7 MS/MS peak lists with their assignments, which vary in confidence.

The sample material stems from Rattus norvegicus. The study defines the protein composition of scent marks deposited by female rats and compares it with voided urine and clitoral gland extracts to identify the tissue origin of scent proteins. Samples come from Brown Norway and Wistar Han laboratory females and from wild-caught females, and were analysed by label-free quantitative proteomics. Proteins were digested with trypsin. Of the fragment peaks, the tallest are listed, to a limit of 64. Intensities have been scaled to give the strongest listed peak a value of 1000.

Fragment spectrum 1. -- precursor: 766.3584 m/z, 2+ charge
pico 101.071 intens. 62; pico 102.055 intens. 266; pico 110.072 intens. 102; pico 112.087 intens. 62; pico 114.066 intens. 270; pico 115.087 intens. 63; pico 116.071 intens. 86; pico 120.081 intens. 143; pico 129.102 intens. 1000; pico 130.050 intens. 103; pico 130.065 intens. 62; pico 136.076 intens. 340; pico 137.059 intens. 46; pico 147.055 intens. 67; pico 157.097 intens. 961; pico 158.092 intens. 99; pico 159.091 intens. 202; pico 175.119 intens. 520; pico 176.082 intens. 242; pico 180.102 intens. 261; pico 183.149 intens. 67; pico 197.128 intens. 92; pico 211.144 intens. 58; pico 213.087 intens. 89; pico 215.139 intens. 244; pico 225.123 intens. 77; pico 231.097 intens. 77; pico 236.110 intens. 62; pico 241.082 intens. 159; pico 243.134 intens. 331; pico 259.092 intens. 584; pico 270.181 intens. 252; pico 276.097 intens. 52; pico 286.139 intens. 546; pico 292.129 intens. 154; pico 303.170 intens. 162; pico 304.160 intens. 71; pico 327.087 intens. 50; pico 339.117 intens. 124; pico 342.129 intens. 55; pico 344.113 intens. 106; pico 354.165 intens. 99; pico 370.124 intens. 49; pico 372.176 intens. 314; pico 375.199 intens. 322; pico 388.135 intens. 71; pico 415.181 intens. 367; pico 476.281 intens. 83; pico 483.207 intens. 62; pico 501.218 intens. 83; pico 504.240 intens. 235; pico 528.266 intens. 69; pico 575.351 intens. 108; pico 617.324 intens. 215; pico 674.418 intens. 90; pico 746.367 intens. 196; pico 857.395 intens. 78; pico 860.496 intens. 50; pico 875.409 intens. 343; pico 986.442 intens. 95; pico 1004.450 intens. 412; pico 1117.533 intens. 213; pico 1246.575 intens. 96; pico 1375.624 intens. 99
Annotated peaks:
mz,ion
175.119,y1 +R
304.160,y2 +E
375.199,y3 +A
504.240,y4 +E
617.324,y5 +I
746.367,y6 +E
875.409,y7 +E
1004.450,y8 +E
1117.533,y9 +L
1246.575,y10 +E
1375.624,y11 +E
157.097,b1 +[Carbamyl]-I
286.139,b2 +E
415.181,b3 +E
528.266,b4 +L
158.092,y1-NH3
857.395,y7-H2O
986.442,y8-H2O
129.102,a1
215.139,int EL-CO
225.123,int EL-H2O
231.097,int EE-CO
241.082,int EE-H2O
243.134,int EL
259.092,int EE
354.165,int EEL-H2O
370.124,int EEE-H2O
372.176,int EEL
388.135,int EEE
501.218,int EELE
102.055,Imm-E
112.087,Imm-R-NH3
Candidate: [Carbamyl]-IEELEEEIEAER
How sure: 0.45
Next best: [Carbamyl]-IEELEEELEAER 0.45

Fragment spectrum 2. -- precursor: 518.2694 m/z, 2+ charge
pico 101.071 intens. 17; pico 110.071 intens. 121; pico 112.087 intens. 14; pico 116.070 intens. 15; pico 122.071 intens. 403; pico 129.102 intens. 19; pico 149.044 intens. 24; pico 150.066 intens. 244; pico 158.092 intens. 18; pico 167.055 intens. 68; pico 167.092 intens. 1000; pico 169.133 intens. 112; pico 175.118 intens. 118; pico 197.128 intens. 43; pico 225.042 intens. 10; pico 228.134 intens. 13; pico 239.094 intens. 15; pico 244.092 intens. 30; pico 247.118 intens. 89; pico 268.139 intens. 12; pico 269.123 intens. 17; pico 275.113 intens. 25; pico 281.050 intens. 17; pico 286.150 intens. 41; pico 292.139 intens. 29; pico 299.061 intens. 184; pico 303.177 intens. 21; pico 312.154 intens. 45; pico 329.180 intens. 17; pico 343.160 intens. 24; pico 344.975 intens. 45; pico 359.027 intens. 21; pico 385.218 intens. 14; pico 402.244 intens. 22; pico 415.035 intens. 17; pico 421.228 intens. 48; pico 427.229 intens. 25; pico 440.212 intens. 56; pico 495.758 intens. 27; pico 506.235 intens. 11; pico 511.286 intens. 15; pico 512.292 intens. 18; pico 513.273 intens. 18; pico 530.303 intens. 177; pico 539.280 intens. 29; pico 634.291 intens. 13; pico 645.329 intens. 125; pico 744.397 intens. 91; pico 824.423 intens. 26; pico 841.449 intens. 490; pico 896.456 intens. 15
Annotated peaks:
mz,ion
175.118,y1 +R
303.177,y2 +Q
402.244,y3 +V
530.303,y4 +Q
645.329,y5 +D
744.397,y6 +V
841.449,y7 +P
421.228,y7^2+
292.139,b2 +[Carbamidomethyl]-HP
506.235,b4 +VD
634.291,b5 +Q
158.092,y1-NH3
286.150,y2-NH3
385.218,y3-NH3
512.292,y4-H2O
513.273,y4-NH3
824.423,y7-NH3
167.092,a1
169.133,int PV-CO
197.128,int PV
228.134,int QV
244.092,int DQ
312.154,int PVD
343.160,int VDQ
440.212,int PVDQ
539.280,int PVDQV
101.071,Imm-Q
110.071,Imm-H
112.087,Imm-R-NH3
Candidate: [Carbamidomethyl]-HPVDQVQR
How sure: 0.80
Next best: H[Carbamidomethyl]PVDQVQR 0.10
Protein: Haptoglobin (Hp, P06866)
Location: 95-102

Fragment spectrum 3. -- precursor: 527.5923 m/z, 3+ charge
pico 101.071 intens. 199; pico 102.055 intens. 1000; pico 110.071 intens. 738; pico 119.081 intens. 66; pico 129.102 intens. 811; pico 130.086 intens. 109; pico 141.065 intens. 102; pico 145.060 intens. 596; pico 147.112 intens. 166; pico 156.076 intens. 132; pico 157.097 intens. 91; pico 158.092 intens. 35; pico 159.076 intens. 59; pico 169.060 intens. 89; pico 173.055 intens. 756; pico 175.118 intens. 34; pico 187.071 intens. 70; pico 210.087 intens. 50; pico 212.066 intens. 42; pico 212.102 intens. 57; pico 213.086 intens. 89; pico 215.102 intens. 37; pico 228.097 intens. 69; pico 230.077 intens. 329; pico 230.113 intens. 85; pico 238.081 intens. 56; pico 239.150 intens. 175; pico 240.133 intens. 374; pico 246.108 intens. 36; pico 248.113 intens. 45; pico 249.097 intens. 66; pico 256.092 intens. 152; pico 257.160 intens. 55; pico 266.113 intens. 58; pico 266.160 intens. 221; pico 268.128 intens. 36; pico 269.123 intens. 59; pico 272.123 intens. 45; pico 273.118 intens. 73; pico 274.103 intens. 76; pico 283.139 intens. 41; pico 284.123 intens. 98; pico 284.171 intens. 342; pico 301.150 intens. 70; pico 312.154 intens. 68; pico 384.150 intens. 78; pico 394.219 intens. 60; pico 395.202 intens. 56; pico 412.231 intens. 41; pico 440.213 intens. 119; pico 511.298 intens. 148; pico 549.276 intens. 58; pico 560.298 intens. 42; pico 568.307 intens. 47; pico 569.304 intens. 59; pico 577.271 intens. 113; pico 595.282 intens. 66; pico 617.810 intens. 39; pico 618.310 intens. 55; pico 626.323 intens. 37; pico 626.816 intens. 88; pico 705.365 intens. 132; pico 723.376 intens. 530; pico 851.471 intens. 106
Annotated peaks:
mz,ion
147.112,y1 +K
284.171,y2 +H
412.231,y3 +Q
511.298,y4 +V
626.323,y5 +D
723.376,y6 +P
851.471,y7 +K
569.304,y10^2+ +GTQ
626.816,y11^2+ +D
173.055,b1 +[Carbamyl]-E
230.077,b2 +G
129.102,y1-H2O
130.086,y1-NH3
266.160,y2-H2O
394.219,y3-H2O
395.202,y3-NH3
705.365,y6-H2O
560.298,y10-H2O^2+
617.810,y11-H2O^2+
212.066,b2-H2O
145.060,a1
301.150,a3
141.065,int GT-H2O
157.097,int GV
159.076,int GT
212.102,int TQ-H2O
213.086,int PD
215.102,int VD
230.113,int TQ
256.092,int DGT-H2O
257.160,int QK
272.123,int GVD
274.103,int DGT
312.154,int PDV
440.213,int PDVQ
577.271,int PDVQH
101.071,Imm-Q
102.055,Imm-E
110.071,Imm-H
618.310,y11-H2O^2+ isotope
Candidate: [Carbamyl]-EGVDGTQKPDVQHK
How sure: 0.90
Next best: none
Modifications: carbamylation on the N-terminus
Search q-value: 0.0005
Protein: Alpha-1B-glycoprotein (A1bg, Q9EPH1)
Location: 167-180

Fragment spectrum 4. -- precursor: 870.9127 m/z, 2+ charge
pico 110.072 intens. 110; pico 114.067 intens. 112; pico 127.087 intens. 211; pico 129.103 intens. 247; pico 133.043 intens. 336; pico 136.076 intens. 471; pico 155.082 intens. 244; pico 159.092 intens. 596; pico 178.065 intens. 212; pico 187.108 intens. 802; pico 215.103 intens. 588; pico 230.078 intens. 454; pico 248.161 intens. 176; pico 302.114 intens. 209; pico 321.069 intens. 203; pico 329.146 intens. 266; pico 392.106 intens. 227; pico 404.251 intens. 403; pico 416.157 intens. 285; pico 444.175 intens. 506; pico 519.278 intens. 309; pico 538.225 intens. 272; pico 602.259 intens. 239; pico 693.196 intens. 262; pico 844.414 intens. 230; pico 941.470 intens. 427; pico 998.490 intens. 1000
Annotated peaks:
mz,ion
248.161,y2 +TK
404.251,y4 +GV
519.278,y5 +N[Deamidated]
844.414,y8 +PNN
941.470,y9 +P
998.490,y10 +G
215.103,b2 +DV
329.146,b3 +N
444.175,b4 +D
129.103,y1-H2O
187.108,a2
127.087,int GP-CO
155.082,int GP
230.078,int ND
302.114,int DW
416.157,int NDW
538.225,int PPNNN[Deamidated]
159.092,Imm-W
Candidate: DVNDWIGPPNNN[Deamidated]GVTK
How sure: 0.98
Next best: none
Modifications: deamidation on N12
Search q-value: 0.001

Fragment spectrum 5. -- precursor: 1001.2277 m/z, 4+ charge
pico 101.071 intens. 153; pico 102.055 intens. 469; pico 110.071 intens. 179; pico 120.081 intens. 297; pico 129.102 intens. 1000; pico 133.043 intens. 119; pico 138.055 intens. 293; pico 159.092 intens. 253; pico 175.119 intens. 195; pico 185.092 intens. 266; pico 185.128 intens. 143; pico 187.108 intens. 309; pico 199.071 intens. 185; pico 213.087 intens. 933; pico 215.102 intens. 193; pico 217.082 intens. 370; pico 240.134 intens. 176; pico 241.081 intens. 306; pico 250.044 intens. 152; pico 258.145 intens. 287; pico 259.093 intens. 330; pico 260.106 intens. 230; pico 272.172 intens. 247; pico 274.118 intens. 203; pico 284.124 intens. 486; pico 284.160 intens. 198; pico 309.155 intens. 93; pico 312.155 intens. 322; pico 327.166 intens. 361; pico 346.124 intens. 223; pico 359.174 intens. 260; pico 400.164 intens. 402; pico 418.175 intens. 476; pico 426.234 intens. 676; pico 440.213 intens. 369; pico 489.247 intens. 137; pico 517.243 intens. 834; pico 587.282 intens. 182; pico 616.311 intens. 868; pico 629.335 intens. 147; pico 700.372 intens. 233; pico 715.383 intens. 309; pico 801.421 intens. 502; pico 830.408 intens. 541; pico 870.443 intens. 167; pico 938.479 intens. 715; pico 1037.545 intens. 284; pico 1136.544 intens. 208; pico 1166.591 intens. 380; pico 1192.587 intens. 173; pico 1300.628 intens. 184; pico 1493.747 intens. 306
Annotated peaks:
mz,ion
175.119,y1 +R
272.172,y2 +P
629.335,y5 +QTQ
700.372,y6 +A
801.421,y7 +T
938.479,y8 +H
1037.545,y9 +V
1166.591,y10 +E
1493.747,y13 +NNV
870.443,y15^2+ +FV
258.145,b2 +[Carbamidomethyl]-VT
418.175,b3 +C[Carbamidomethyl]
517.243,b4 +V
616.311,b5 +V
715.383,b6 +V
830.408,b7 +D
240.134,b2-H2O
400.164,b3-H2O
129.102,a1
489.247,a4
185.092,int PD-CO
187.108,int VS
199.071,int SE-H2O
213.087,int PD
215.102,int VD
217.082,int SE
241.081,int EE-H2O
259.093,int EE
260.106,int C[Carbamidomethyl]V
274.118,int SW
309.155,int TQP-H2O
312.155,int PDV
327.166,int TQP
346.124,int SEE
359.174,int C[Carbamidomethyl]VV
440.213,int PDVQ
587.282,int PDVQF
101.071,Imm-Q
102.055,Imm-E
110.071,Imm-H
120.081,Imm-F
133.043,Imm-C(cam)
159.092,Imm-W
Candidate: [Carbamidomethyl]-VTC[Carbamidomethyl]VVVDVSEEEPDVQFSWFVNNVEVHTAQTQPR
How sure: 0.40
Next best: none

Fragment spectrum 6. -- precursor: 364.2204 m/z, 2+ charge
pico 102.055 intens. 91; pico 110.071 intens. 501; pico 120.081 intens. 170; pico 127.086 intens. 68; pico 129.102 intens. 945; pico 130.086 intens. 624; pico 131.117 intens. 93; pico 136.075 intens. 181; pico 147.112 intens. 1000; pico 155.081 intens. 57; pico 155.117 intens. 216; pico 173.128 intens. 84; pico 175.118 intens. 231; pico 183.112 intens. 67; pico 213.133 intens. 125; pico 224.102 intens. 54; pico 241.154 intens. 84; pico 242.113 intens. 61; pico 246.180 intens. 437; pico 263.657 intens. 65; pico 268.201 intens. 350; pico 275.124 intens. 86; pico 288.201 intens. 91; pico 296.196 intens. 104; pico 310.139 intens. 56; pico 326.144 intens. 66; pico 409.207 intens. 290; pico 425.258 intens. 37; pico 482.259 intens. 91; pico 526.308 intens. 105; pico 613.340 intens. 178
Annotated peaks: none
Candidate: unassigned

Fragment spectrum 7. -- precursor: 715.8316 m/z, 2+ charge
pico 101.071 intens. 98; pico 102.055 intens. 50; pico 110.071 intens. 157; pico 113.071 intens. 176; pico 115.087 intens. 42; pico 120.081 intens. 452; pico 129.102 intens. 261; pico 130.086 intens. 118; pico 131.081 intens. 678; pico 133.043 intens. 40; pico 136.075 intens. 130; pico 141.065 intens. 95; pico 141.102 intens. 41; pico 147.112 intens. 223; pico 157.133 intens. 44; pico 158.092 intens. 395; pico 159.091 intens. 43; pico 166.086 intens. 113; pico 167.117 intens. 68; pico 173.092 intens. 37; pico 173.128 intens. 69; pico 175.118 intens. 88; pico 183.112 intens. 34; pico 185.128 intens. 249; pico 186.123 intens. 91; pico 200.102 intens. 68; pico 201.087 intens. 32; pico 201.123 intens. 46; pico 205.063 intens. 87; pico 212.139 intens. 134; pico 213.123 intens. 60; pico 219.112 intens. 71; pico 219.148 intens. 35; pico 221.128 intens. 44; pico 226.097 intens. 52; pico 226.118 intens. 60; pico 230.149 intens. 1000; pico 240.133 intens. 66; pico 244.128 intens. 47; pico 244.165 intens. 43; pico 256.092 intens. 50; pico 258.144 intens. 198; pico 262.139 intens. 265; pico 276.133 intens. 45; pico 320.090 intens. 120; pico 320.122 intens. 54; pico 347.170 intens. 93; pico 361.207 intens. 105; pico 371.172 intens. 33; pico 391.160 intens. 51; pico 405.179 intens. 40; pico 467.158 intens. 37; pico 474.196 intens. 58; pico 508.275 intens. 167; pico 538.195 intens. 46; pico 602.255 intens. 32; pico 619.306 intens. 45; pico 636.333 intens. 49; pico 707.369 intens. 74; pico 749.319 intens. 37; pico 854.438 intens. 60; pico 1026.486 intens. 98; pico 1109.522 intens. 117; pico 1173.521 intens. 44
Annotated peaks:
mz,ion
147.112,y1 +K
262.139,y2 +D
361.207,y3 +V
508.275,y4 +F
636.333,y5 +Q
707.369,y6 +A
854.438,y7 +F
1026.486,y9 +GD
1173.521,y10 +M[Oxidation]
258.144,b2 +[Carbamidomethyl]-TV
405.179,b3 +M[Oxidation]
129.102,y1-H2O
130.086,y1-NH3
244.128,y2-H2O
619.306,y5-NH3
1109.522,y10-CH4SO
240.133,b2-H2O
131.081,a1
230.149,a2
200.102,int AQ
205.063,int M[Oxidation]G
219.112,int FA
276.133,int QF
320.090,int M[Oxidation]GD
320.122,int GDF
347.170,int FAQ
391.160,int GDFA
467.158,int M[Oxidation]GDF
101.071,Imm-Q
120.081,Imm-F
Candidate: [Carbamidomethyl]-TVM[Oxidation]GDFAQFVDK
How sure: 0.70
Next best: none